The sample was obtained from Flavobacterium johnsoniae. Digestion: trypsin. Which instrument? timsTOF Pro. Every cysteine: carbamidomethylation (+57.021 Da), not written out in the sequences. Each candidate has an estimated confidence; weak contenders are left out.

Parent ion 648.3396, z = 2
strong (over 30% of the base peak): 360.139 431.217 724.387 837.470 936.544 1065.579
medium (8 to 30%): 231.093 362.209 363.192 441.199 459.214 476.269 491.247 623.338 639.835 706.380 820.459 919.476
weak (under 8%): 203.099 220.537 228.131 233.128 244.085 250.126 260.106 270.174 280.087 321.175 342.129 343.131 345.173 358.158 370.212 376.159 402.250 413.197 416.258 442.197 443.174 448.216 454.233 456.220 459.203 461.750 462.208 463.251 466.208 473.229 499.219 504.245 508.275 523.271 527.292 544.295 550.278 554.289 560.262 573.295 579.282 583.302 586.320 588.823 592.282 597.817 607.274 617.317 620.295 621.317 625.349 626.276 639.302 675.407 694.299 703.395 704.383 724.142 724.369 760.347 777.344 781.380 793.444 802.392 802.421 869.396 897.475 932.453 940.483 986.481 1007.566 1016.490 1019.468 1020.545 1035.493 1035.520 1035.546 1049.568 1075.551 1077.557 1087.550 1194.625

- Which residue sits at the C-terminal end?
  It is lysine (K).

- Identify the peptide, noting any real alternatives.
  TEEVITFLESK
How sure: confident, 99%

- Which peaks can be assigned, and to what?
  363.192 -> y3, 476.269 -> y4, 623.338 -> y5, 724.387 -> y6, 837.470 -> y7, 936.544 -> y8, 1065.579 -> y9, 1194.625 -> y10, 597.817 -> y10^2, 360.139 -> b3, 459.214 -> b4, 345.173 -> y3-H2O, 706.380 -> y6-H2O, 820.459 -> y7-NH3, 342.129 -> b3-H2O, 441.199 -> b4-H2O, 554.289 -> b5-H2O, 802.392 -> b7-H2O, 203.099 -> a2, 639.835 -> parent-NH3^2, 358.158 -> internal-EEV, 362.209 -> internal-ITF, 491.247 -> internal-TFLE

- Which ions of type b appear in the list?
  b3 and b4.

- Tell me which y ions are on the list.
  y3, y4, y5, y6, y7, y8, y9 and y10.

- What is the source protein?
  Gas vesicle protein (SAMN05444388_108189, A0A1M5RM95), residues 85 to 95.

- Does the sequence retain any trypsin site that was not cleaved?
  Missed sites: 0.